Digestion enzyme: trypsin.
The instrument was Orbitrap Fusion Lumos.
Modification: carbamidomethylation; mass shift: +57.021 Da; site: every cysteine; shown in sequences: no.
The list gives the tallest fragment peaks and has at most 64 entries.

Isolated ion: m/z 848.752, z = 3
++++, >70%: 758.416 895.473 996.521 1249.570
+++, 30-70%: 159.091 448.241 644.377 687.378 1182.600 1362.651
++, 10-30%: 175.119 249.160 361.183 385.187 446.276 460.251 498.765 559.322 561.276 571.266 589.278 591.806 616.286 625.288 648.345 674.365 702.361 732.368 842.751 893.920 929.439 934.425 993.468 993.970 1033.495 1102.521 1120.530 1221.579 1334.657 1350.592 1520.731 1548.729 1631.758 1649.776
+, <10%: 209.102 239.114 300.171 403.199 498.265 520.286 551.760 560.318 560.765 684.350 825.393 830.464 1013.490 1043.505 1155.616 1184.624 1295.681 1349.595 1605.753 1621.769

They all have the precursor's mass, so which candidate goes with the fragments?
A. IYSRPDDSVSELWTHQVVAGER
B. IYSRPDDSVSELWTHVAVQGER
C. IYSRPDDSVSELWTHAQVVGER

Option: C; peptide: IYSRPDDSVSELWTHAQVVGER. Count the b and y ions that match: 24 for A, 24 for B and 29 for C.

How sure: confident, 99%
Marked peaks:
758.416,y7
996.521,y9
895.473,y8
1249.570,b11
1362.651,b12
1182.600,y10
687.378,y6
159.091,W immonium
448.241,y8^2
842.751,parent-H2O^3
498.765,y9^2
1649.776,b14
1548.729,b13
1033.495,b9
559.322,y5
175.119,y1
460.251,y4
361.183,y3
993.970,b17^2 isotope
625.288,b11^2
1520.731,a13
732.368,b6
591.806,y10^2
1120.530,b10
648.345,y11^2
934.425,b8
1631.758,b14-H2O
1334.657,a12
1221.579,a11
993.468,b17^2
929.439,b16^2
1102.521,b10-H2O
249.160,a2
616.286,b11-H2O^2
893.920,b15^2
1295.681,y11
520.286,b4
560.765,b10^2
551.760,b10-H2O^2
239.114,int TH
209.102,int HA
300.171,b5-H2O^2
825.393,b14^2